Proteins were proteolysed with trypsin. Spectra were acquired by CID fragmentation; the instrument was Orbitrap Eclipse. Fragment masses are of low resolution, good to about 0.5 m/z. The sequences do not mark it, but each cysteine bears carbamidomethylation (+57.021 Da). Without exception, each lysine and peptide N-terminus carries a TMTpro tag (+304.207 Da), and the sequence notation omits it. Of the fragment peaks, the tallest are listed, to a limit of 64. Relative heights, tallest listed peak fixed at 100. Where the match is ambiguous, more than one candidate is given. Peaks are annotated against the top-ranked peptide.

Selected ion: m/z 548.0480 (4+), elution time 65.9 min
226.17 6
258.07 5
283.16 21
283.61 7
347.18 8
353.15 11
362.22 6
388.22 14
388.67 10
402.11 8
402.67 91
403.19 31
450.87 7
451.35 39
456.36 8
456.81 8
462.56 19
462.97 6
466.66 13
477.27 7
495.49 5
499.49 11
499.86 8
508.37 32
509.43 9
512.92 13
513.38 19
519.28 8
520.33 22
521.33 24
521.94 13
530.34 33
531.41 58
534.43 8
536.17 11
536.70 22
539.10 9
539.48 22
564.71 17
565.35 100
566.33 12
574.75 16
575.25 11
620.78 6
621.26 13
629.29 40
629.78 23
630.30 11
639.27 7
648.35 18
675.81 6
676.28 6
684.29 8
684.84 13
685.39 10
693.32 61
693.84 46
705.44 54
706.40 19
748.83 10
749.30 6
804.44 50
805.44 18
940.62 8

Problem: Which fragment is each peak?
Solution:
451.35 → y1
226.17 → y1++
508.37 → y2
565.35 → y3
283.16 → y3++
347.18 → y4++
521.33 → y7++
564.71 → y8++
629.29 → y9++
693.84 → y10++
519.28 → b2
804.44 → b5
531.41 → b7++
574.75 → b8++
748.83 → b11++
639.27 → b9-H2O++
648.35 → b3 or b9++
705.44 → b4 or b10++
509.43 → y2 13C
566.33 → y3 13C
805.44 → b5 13C

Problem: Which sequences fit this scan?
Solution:
1. TLEGVQESFNSQGGK, very strong

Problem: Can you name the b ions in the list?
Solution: b2, b5, b7, b8 and b11.

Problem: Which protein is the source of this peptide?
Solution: Catalase-peroxidase (katG, A0A291Q0V3), residues 520 to 534.

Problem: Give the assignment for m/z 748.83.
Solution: For m/z 748.83, the assignment is b11++: the first 11 residues (TLEGVQESFNS), charge 2+.

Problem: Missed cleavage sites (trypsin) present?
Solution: Missed sites: 0.